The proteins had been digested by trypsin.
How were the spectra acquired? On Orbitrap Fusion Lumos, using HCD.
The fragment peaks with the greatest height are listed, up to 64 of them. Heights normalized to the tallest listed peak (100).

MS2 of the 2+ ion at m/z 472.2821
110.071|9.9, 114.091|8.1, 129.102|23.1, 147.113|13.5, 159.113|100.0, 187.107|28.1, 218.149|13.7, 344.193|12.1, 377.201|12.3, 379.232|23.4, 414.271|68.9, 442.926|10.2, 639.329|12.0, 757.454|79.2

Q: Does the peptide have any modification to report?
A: Yes, a diglycine remnant of ubiquitin on K4.

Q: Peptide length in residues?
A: Residues: 8.

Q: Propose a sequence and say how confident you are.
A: SVTK[GG]PVAK [0.99]

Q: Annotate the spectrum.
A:
147.113 → y1 +K
218.149 → y2 +A
414.271 → y4 +PV
757.454 → y6 +TK[GG]
379.232 → y6^2
187.107 → b2 +SV
129.102 → y1-H2O
159.113 → a2
344.193 → int TK[GG]

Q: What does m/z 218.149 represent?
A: m/z 218.149 is y2: the last 2 residues (AK), charge 1+.

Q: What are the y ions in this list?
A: y1, y2, y4 and y6.